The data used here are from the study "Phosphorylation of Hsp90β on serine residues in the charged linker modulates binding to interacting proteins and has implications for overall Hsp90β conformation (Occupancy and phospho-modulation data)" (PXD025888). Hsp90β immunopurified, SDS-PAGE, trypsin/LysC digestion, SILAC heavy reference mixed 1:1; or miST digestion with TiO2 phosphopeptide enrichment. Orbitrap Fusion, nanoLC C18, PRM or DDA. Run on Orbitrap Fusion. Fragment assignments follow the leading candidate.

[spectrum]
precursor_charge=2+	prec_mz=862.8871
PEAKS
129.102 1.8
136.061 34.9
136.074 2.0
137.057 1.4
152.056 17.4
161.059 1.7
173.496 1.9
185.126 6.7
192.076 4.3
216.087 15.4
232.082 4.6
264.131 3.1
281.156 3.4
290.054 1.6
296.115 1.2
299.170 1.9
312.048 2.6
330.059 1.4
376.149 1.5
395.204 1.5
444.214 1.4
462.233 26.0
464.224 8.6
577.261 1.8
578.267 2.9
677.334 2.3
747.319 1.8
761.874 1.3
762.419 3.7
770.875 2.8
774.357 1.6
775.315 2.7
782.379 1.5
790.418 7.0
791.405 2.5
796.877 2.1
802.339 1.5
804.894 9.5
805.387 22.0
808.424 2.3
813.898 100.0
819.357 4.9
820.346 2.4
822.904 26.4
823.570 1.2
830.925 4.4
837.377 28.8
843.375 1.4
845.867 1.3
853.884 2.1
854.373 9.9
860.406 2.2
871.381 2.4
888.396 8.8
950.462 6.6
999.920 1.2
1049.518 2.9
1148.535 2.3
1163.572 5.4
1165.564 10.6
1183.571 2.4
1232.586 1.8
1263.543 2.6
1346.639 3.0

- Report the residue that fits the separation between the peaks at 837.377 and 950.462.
  The residue mass of leucine or isoleucine (L/I) is 113.084, which matches the gap of 113.085.

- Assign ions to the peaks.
  y1 +R(+10.01) 185.13
y2 +N 299.17
y3 +Y 462.23
y4 +D 577.26
y6 +PY 837.38
y7 +I 950.46
y9 +NV 1163.57
b2 +NR(+10.01) 281.16
b3 +N 395.20
b6 +S(+79.97)NV 775.32
b7 +I 888.40
b10 +PYD 1263.54
y6-H2O 819.36
y6-NH3 820.35
y10-H3PO4 1232.59
y11-H3PO4 1346.64
b2-NH3 264.13
b4-H3PO4 464.22
b5-H3PO4 578.27
b6-H3PO4 677.33
b7-H3PO4 790.42
b10-H3PO4 1165.56
a6 747.32
a7 860.41
parent-H3PO4²⁺ 813.90
parent-H2O²⁺ 853.88
parent-NH3²⁺ 854.37
int. PYD 376.15
Y immonium 136.07

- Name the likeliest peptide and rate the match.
  NR(+10.01)NS(+79.97)NVIPYDYNR(+10.01) - secure

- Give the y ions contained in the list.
  y1, y2, y3, y4, y6, y7 and y9.

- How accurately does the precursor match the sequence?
  Theory gives m/z 862.8864; the error is then +0.8 ppm.

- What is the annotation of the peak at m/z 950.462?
  For m/z 950.462, the assignment is y7: the last 7 residues (IPYDYNR), charge 1+.

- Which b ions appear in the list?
  b2, b3, b6, b7 and b10.